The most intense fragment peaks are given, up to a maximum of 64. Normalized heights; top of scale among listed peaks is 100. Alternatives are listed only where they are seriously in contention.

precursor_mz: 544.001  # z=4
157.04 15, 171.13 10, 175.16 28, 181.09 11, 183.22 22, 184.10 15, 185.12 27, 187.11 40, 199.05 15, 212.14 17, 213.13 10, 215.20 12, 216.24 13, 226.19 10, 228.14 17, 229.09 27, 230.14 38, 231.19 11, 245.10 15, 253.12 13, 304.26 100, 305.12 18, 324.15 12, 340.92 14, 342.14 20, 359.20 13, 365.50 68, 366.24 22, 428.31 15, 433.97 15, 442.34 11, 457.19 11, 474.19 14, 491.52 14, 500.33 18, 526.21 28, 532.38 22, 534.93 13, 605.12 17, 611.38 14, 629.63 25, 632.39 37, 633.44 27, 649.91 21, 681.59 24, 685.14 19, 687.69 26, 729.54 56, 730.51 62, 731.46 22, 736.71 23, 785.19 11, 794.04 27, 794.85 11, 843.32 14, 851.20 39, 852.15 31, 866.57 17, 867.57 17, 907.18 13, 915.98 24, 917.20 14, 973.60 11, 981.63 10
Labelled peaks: y1 +R 175.16; y2 +E 304.26; y4 +LN(deam) 532.38; y5 +T 633.44; y6 +P 730.51; y7 +H 867.57; y10++ +FKD 629.63; y16++ 973.60; b2 +IN 228.14; y6 iso1 731.46
Best hit: INNEDN(deam)SQFKDHPTLN(deam)ER (confidence 0.35) or INN(deam)EDNSQFKDHPTLN(deam)ER (confidence 0.20) or IN(deam)NEDNSQFKDHPTLN(deam)ER (confidence 0.10) or INN(deam)EDN(deam)SQFKDHPTLNER (confidence 0.05) or none of these (confidence 0.30)

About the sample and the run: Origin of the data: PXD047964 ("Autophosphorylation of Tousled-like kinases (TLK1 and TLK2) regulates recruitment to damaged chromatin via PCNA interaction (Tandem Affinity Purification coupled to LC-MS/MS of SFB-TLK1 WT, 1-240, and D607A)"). Organism(s): Homo sapiens. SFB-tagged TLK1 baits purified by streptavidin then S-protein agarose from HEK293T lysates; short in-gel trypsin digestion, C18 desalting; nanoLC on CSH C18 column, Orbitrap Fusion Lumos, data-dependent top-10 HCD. Recorded for this sample: strain: HEK293T; material: cells; treatment: tandem affinity purification with SFB-TLK1 bait; extract: streptavidin and S-protein affinity purified complexes. Protein cleavage by trypsin. The data come from Orbitrap Fusion Lumos. Fragment masses are of low resolution, good to about 0.5 m/z.